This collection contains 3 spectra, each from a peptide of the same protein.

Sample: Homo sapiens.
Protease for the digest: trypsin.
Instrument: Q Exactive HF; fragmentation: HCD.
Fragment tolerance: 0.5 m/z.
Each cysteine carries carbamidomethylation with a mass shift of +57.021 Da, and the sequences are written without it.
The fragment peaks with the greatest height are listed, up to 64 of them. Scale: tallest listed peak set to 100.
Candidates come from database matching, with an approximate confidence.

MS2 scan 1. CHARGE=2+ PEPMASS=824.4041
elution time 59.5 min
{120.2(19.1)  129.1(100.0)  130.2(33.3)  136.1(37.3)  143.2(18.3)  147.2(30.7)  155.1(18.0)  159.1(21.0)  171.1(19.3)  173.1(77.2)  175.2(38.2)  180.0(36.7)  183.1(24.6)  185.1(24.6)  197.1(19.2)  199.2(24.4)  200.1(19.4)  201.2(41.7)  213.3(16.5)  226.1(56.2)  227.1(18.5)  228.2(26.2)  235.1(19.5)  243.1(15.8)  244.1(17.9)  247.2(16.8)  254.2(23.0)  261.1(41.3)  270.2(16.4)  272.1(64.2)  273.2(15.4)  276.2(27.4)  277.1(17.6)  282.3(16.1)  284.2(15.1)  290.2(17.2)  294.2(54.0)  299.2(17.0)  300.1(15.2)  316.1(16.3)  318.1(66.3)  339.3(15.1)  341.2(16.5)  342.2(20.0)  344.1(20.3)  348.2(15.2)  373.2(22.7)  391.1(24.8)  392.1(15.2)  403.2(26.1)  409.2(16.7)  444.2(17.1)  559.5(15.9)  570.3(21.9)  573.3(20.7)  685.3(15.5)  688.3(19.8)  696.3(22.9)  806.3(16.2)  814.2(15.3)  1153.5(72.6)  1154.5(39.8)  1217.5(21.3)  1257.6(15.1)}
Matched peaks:
mz,ion
129.1,y(1)-H2O
136.1,imm. Y
147.2,y(1)
276.2,b(2)
294.2,y(2)
373.2,b(3)-H2O
391.1,b(3)
570.3,y(4)
685.3,y(5)
814.2,y(6)
1257.6,y(10)
First choice: FKDPQFAEDYIFK - 99%

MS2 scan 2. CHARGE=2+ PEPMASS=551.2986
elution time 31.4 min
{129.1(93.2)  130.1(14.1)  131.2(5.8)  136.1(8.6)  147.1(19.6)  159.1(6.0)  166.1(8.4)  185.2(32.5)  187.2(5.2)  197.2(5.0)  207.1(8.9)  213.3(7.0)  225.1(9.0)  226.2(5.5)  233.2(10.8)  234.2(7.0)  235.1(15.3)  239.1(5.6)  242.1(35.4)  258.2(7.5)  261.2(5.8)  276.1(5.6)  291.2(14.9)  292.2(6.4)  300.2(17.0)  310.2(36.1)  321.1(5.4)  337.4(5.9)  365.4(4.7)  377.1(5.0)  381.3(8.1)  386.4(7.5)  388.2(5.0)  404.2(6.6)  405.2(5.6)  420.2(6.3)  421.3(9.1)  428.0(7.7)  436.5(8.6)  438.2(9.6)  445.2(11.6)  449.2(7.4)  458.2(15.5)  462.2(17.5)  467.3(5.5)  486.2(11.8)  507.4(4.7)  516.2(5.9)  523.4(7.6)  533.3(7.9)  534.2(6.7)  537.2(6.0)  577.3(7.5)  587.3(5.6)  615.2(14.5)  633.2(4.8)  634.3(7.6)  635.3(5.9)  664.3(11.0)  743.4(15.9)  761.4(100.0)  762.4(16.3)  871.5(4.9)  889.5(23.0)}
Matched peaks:
mz,ion
129.1,y(1)-H2O
147.1,y(1)
159.1,imm. W
185.2,a(2)
213.3,b(2)
258.2,y(2)-H2O
276.1,y(2)
381.3,y(6)++
420.2,b(4)-H2O
421.3,b(4)-NH3
438.2,b(4)
445.2,y(3)-NH3 or y(7)++
462.2,y(3)
507.4,b(5)-H2O
577.3,y(4)
664.3,y(5)
743.4,y(6)-H2O
761.4,y(6)
762.4,y(6) 13C
871.5,y(7)-H2O
889.5,y(7)
First choice: VLKPSDWEK - 99%

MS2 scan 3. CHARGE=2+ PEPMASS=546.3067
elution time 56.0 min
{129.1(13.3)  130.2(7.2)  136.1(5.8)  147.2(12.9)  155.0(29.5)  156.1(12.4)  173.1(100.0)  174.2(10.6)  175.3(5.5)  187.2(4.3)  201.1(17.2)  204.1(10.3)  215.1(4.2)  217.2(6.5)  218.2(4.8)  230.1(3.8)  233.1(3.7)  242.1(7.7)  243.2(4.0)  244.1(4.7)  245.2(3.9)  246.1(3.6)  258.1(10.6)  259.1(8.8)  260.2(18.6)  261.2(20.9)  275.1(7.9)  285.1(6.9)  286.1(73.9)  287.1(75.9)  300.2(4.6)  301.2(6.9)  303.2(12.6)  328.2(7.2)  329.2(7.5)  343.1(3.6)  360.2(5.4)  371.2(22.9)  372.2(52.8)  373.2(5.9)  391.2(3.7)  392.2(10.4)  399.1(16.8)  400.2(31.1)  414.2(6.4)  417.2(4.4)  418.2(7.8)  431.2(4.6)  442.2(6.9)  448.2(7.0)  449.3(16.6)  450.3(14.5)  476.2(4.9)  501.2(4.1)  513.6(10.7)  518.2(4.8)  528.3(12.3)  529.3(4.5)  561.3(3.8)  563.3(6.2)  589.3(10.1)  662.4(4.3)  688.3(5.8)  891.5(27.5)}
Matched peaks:
mz,ion
129.1,y(1)-H2O
147.2,y(1)
173.1,a(2)
187.2,y(2)-NH3
201.1,b(2)
204.1,y(2)
230.1,a(3)
258.1,b(3)
287.1,a(4)
303.2,y(3)
450.3,y(4)
529.3,b(6)
563.3,y(5)
662.4,y(6)
891.5,y(9)
First choice: SLGGDVLFVGK - 99%

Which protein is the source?
5'-3' exoribonuclease 2 (XRN2, Q9H0D6).

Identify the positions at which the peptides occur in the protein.
SLGGDVLFVGK (678-688), FKDPQFAEDYIFK (755-767), VLKPSDWEK (780-788).

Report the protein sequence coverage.
Covered residues: 33/950 (3%).